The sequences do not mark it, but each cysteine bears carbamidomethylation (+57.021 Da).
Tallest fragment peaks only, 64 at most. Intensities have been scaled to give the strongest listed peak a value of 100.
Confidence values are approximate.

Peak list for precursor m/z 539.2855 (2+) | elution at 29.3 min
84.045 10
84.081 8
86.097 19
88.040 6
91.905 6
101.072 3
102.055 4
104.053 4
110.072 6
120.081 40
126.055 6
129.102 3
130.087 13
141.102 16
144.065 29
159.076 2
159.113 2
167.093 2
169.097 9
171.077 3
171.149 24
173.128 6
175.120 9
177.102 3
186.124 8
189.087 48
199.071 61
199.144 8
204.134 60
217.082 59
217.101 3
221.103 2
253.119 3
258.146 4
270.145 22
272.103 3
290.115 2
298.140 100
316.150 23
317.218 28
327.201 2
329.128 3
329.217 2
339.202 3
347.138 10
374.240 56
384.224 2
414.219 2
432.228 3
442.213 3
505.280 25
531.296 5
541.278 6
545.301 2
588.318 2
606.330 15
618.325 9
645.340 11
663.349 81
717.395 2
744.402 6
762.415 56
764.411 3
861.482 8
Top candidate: none found

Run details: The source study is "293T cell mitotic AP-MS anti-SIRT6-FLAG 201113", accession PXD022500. The analysed material came from Homo sapiens. Recorded for this sample: strain: HEK293T; material: cells; treatment: paclitaxel (mitotic arrest); time: mitosis; medium: DMEM with 10% fetal bovine serum; extract: anti-FLAG immunoprecipitation, in-gel digest. The digesting enzyme was trypsin. Fragmentation: HCD; instrument: Q Exactive HF.